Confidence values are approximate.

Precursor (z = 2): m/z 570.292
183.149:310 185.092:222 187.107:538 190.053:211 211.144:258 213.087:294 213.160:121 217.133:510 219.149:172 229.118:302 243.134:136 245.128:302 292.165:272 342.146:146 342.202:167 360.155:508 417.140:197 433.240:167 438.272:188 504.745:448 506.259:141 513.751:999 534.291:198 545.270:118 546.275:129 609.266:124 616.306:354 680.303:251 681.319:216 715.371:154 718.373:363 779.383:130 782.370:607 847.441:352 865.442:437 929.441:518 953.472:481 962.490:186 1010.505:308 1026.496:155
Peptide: LPFTM[Oxidation]TSAQK
Probability: 0.99
Other candidates: n/a
Modifications: oxidation on M5
Monoisotopic mass: 1138.5692 Da
Matched intensity: 42%
Protein match: ATP-dependent DNA helicase RecG (recG, Q8KC51)
Residues: 272-281
Taxon: Chlorobaculum tepidum
Labelled peaks: y4 at 433.240, y5 at 534.291, y6 at 681.319, y7 at 782.370, y8 at 929.441, y9 at 1026.496, y9(2+) at 513.751, b2 at 211.144, y7-CH4SO at 718.373, y8-CH4SO at 865.442, y9-CH4SO at 962.490, y9-H2O(2+) at 504.745, a2 at 183.149

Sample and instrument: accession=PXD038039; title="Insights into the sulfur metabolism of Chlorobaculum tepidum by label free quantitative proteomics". Material from Chlorobaculum tepidum TLS was analysed. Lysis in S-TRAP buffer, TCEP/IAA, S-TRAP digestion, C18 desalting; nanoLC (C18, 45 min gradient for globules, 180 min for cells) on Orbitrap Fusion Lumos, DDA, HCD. Protein cleavage by trypsin. Peptides were fragmented with HCD.